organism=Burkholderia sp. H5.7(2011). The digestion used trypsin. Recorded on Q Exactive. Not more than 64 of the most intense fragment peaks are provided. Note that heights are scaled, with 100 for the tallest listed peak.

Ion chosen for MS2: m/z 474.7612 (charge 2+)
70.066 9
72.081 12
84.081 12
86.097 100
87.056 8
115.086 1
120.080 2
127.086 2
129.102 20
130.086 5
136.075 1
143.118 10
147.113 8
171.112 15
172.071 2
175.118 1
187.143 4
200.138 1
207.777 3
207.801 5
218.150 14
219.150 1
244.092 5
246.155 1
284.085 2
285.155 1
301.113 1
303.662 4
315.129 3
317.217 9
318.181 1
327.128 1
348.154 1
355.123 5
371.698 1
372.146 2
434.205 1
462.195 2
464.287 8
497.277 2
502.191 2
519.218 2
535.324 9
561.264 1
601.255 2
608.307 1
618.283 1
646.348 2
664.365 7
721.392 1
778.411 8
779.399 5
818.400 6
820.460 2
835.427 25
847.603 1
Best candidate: LGNEAFVAK
Confidence: secure
Modified residues: none
Formula: C43H69N11O13
Theoretical neutral mass: 947.5076 Da
Cleavages seen: 8 of 8
Measured neutral mass: 947.508 Da
Order taken from the database: none
Annotation:
* 86.097 = immonium L/I
* 835.427 = y8
* 129.102 = y1-H2O
* 171.112 = b2
* 218.150 = y2
* 72.081 = immonium V
* 84.081 = immonium K-NH3
* 143.118 = a2
* 535.324 = y5
* 317.217 = y3
* 147.113 = y1
* 87.056 = immonium N
* 778.411 = y7
* 464.287 = y4
* 664.365 = y6
* 818.400 = y8-NH3
* 244.092 = int. NE
* 130.086 = y1-NH3
* 315.129 = int. NEA
* 172.071 = int. GN
* 646.348 = y6-H2O
* 462.195 = int. NEAF
* 120.080 = immonium F
* 200.138 = y2-H2O
* 348.154 = int. EAF
* 301.113 = int. GNE
* 318.181 = int. AFV
* 285.155 = b3